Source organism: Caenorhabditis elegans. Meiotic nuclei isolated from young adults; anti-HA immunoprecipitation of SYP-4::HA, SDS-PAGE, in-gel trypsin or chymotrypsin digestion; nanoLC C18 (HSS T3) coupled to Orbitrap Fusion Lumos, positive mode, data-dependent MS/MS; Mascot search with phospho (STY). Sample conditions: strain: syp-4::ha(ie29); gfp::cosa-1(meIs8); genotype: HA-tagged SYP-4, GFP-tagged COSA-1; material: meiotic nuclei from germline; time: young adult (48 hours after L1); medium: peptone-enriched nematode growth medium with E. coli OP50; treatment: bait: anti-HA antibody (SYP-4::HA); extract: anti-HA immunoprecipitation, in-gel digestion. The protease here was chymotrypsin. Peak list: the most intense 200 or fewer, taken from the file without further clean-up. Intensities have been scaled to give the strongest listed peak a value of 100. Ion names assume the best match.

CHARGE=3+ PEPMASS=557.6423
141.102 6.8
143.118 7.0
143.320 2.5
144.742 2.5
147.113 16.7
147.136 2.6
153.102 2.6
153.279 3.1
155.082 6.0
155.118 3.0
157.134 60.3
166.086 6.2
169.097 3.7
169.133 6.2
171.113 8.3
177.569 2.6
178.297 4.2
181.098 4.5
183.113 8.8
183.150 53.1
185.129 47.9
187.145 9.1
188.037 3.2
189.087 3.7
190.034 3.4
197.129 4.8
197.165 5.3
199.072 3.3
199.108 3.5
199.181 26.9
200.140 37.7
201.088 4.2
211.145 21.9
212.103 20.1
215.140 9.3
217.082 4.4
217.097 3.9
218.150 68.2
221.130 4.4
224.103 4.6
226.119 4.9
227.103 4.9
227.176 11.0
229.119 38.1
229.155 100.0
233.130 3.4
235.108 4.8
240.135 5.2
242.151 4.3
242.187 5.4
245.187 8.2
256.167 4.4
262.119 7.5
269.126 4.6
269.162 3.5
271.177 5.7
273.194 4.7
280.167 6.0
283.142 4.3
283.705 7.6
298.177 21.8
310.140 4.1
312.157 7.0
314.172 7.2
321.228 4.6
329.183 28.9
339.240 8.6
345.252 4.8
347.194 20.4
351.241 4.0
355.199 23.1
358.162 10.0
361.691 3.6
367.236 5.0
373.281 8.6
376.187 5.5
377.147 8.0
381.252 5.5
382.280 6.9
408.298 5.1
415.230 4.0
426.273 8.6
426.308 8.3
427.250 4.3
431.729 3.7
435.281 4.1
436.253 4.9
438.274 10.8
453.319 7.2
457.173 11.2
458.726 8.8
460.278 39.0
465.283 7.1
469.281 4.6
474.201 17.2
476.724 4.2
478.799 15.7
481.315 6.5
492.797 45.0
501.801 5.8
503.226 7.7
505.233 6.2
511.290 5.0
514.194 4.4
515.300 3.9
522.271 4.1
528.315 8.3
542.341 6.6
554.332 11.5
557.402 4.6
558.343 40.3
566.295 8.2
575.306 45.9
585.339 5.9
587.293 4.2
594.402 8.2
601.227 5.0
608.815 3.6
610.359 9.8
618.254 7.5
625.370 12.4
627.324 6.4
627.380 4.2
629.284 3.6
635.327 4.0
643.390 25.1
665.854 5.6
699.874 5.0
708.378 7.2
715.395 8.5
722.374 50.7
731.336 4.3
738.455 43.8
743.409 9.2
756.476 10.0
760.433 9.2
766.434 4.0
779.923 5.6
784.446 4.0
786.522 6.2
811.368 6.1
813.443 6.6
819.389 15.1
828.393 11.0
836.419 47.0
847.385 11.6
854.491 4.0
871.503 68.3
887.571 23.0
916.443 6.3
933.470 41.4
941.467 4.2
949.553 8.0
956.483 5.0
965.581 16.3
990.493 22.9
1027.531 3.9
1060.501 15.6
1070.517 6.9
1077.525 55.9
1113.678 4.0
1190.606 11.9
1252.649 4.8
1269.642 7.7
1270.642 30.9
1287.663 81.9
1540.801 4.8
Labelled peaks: 147.113 [y1 +K], 218.150 [y2 +A], 347.194 [y3 +E], 460.278 [y4 +I], 575.306 [y5 +D], 722.374 [y6 +F], 361.691 [y6++], 836.419 [y7 +N], 933.470 [y8 +P], 990.493 [y9 +G], 1077.525 [y10 +S], 1190.606 [y11 +I], 1287.663 [y12 +P], 708.378 [y13++ +K], 185.129 [b2 +LA], 256.167 [b3 +A], 481.315 [b5 +KP], 594.402 [b6 +I], 738.455 [b8 +SG], 949.553 [b10 +PN], 200.140 [y2-H2O], 329.183 [y3-H2O], 819.389 [y7-NH3], 916.443 [y8-NH3], 458.726 [y8-NH3++], 1060.501 [y10-NH3], 587.293 [y11-NH3++], 1269.642 [y12-H2O], 1270.642 [y12-NH3], 635.327 [y12-H2O++], 699.874 [y13-NH3++], 1540.801 [y15-NH3], 367.236 [b4-NH3], 157.134 [a2], 453.319 [a5], 155.082 [internal-GP], 183.150 [internal-PI-CO], 201.088 [internal-EA], 211.145 [internal-PI], 212.103 [internal-PN], 229.119 [internal-DI], 262.119 [internal-NF], 269.126 [internal-GPN], 271.177 [internal-AAK], 280.167 [internal-PIS-H2O], 298.177 [internal-PIS], 314.172 [internal-IEA], 339.240 [internal-KPI], 355.199 [internal-PISG], 358.162 [internal-DIE], 376.187 [internal-FDI], 377.147 [internal-NFD], 426.273 [internal-KPIS], 474.201 [internal-PNFD], 505.233 [internal-FDIE], 566.295 [internal-PISGPN]
Leading candidate: LAAKPISGPNFDIEAK (secure)
Modified residues: none
Intensity explained: 55%
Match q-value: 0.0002
Precursor neutral mass: 1669.905 Da